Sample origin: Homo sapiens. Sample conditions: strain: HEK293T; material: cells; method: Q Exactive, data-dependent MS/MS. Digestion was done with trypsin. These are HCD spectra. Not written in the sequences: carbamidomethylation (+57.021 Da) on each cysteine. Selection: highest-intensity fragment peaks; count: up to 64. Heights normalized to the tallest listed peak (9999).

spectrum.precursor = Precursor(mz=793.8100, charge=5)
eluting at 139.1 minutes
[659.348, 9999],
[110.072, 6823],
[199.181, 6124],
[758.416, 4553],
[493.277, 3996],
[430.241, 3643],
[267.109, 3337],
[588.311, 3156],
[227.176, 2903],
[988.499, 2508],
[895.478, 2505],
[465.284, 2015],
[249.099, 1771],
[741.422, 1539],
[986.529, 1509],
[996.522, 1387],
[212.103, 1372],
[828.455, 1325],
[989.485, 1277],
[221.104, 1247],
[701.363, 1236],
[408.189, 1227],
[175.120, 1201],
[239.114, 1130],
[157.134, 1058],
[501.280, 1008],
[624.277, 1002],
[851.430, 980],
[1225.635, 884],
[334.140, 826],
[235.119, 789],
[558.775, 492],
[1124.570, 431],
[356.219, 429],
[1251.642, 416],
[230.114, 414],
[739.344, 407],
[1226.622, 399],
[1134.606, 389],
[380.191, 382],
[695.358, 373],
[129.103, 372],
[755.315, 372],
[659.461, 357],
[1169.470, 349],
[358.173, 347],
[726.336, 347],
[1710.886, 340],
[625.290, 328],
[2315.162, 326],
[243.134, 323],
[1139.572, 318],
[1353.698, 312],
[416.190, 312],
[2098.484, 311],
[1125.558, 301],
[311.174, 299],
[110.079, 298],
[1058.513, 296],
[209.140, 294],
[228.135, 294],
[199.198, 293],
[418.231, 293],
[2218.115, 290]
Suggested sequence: LIEHPSSSHQMLSEIRPQAIEQVQTQTHVASAPASR via the M+1 peak
Estimated confidence: strong
Not ruled out: nothing close
Elemental formula: C168H275N53O56S; Share of listed intensity explained: 79%; Backbone bonds with an ion: 18 of 35; Protein match: AT-rich interactive domain-containing protein 2 (ARID2, Q68CP9); Position in protein: 467-502; Observed mass: 3964.014 Da (M+1 peak); Order taken from the database: M11-V23, P33-S35
Peaks accounted for:
[659.348, 9999] [y7],
[110.072, 6823] [immonium H],
[199.181, 6124] [a2],
[758.416, 4553] [y8],
[493.277, 3996] [b4],
[430.241, 3643] [y4],
[267.109, 3337] [int. EH],
[588.311, 3156] [y6],
[227.176, 2903] [b2],
[988.499, 2508] [b9],
[895.478, 2505] [y9],
[465.284, 2015] [a4],
[249.099, 1771] [int. EH-H2O],
[741.422, 1539] [?],
[986.529, 1509] [?],
[996.522, 1387] [y10],
[212.103, 1372] [int. QT-H2O],
[828.455, 1325] [?],
[989.485, 1277] [?],
[221.104, 1247] [int. TH-H2O],
[701.363, 1236] [?],
[408.189, 1227] [?],
[175.120, 1201] [y1],
[239.114, 1130] [int. TH],
[157.134, 1058] [?],
[501.280, 1008] [y5],
[624.277, 1002] [int. PSSSHQ],
[851.430, 980] [b8],
[1225.635, 884] [y12],
[334.140, 826] [?],
[235.119, 789] [int. HP],
[558.775, 492] [b10²⁺],
[1124.570, 431] [y11],
[356.219, 429] [b3],
[1251.642, 416] [?],
[230.114, 414] [int. QT],
[739.344, 407] [?],
[1226.622, 399] [?],
[1134.606, 389] [?],
[380.191, 382] [int. IEH],
[695.358, 373] [?],
[129.103, 372] [?],
[755.315, 372] [?],
[659.461, 357] [?],
[1169.470, 349] [?],
[358.173, 347] [int. QTQ],
[726.336, 347] [?],
[1710.886, 340] [?],
[625.290, 328] [?],
[2315.162, 326] [?],
[243.134, 323] [int. IE],
[1139.572, 318] [?],
[1353.698, 312] [y13],
[416.190, 312] [?],
[2098.484, 311] [?],
[1125.558, 301] [y31³⁺],
[311.174, 299] [?],
[110.079, 298] [?],
[1058.513, 296] [?],
[209.140, 294] [?],
[228.135, 294] [int. QV],
[199.198, 293] [?],
[418.231, 293] [?],
[2218.115, 290] [?]